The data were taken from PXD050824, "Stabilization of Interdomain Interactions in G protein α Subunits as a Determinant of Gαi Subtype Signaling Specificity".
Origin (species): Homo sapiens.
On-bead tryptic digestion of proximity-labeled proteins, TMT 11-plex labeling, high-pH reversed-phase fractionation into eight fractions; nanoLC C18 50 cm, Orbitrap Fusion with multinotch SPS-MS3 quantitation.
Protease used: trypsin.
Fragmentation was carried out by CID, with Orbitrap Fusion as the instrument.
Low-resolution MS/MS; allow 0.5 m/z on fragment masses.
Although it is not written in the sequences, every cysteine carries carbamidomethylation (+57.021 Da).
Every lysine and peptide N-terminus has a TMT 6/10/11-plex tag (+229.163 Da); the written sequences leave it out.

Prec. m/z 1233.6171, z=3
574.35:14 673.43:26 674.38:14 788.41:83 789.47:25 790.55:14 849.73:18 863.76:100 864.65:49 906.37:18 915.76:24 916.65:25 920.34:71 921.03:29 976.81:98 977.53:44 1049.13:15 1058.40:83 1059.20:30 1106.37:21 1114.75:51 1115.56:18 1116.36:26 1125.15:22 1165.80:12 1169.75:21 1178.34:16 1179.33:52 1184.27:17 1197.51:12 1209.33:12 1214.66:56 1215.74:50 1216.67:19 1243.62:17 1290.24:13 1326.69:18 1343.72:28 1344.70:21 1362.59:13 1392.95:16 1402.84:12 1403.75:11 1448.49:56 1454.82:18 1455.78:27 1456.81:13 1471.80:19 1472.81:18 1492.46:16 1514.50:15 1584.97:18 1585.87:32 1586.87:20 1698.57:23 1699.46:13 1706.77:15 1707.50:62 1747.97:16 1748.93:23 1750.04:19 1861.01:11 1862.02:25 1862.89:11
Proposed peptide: NMVVN[Deamidated]QAQSCPEHIIYIQEPSDVVNSLDLR (very likely)
Mods: deamidation on N5
Precursor mass error: +0.3 ppm
Bonds covered: 14 of 29
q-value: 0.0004
Fragment matches:
574.35  b3+
673.43  b4+
674.38  b4+ M+1
788.41  b5+
789.47  b5+ M+1
863.76  b13++
916.65  b6+
920.34  b14++
976.81  b15++
1049.13  b16-H2O++
1058.40  b16++
1114.75  b17++
1214.66  y11+
1215.74  y11+ M+1
1343.72  y12+
1362.59  b10+
1392.95  b22++
1454.82  y13-NH3+
1471.80  y13+
1472.81  y13+ M+1
1584.97  y14+
1706.77  b28++
1747.97  y15+
1861.01  y16+